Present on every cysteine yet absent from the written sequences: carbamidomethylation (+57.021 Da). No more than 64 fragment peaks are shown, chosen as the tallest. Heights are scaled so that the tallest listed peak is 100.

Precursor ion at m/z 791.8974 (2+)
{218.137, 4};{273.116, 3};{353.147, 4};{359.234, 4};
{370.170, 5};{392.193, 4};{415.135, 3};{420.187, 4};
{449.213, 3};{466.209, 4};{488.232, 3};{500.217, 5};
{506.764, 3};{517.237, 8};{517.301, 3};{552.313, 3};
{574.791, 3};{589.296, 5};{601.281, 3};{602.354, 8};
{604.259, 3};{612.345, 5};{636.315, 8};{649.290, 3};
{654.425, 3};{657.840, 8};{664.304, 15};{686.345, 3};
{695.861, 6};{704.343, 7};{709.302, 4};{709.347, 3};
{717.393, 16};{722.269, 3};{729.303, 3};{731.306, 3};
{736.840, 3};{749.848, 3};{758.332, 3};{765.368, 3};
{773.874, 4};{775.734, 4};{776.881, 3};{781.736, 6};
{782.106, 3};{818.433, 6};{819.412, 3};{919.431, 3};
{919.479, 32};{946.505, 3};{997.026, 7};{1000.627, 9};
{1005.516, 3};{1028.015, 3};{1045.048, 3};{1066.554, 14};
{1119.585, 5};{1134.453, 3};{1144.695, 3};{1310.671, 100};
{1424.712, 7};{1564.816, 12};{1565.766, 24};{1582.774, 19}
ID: TGNPFFTTDTAAALR
ID confidence: 0.99
Modified residues: none
Chemical formula: C70H107N19O23
Calculated mass: 1581.7787 Da
Precursor error: +1.0 ppm
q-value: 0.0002
Protein: Uridylate kinase (pyrH, Q9A705)
Residues: 139-153
Taxon: Caulobacter vibrioides
Precursor neutral mass: 1581.780 Da
Cleavage: one end was not made by the enzyme
Residues whose order the peaks leave open: T1-G2, T10-A12, A13-R15
Fragment assignments: [(273.116, "b3"), (353.147, "b4-NH3"), (359.234, "y3"), (370.170, "b4"), (392.193, "internal PFF"), (500.217, "b5-NH3"), (517.237, "b5"), (602.354, "y6"), (636.315, "a6"), (664.304, "b6"), (704.343, "y13-NH3^2"), (717.393, "y7"), (818.433, "y8"), (919.479, "y9"), (1066.554, "y10"), (1310.671, "y12"), (1424.712, "y13"), (1582.774, "precursor")]

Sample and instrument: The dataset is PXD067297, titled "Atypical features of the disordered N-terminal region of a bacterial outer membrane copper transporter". Source organism: Caulobacter vibrioides NA1000. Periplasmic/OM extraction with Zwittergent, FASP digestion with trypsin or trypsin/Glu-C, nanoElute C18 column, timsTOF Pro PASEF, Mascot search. The sample: strain: NA1000; medium: PYE. Proteins were proteolysed with trypsin. The data come from timsTOF Pro.